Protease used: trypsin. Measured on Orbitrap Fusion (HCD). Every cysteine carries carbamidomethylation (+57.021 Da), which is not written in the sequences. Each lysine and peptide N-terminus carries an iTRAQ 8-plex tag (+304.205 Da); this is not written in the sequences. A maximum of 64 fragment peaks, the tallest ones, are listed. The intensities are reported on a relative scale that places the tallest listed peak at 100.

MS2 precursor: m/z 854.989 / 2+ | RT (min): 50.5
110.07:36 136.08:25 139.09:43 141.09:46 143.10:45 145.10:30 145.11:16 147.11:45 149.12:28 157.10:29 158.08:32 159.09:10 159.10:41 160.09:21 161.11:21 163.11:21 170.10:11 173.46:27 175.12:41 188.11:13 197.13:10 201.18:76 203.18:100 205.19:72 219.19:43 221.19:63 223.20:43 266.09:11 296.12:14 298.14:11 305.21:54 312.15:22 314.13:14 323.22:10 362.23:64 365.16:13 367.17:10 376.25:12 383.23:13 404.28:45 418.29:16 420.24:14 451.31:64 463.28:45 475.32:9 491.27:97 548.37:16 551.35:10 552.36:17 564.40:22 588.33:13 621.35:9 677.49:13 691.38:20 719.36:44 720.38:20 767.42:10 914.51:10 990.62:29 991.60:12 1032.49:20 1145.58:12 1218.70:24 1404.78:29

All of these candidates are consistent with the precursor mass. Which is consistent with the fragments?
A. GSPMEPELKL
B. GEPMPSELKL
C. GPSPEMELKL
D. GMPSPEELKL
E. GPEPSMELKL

B - GEPMPSELKL.

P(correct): 0.99
Fragment ions:
m/z 564.40: y2
m/z 677.49: y3
m/z 990.62: y6
m/z 1218.70: y8
m/z 362.23: b1
m/z 491.27: b2
m/z 588.33: b3
m/z 719.36: b4
m/z 1032.49: b7
m/z 1145.58: b8
m/z 463.28: a2
m/z 691.38: a4
m/z 296.12: int(PSE-18)
m/z 314.13: int(PSE)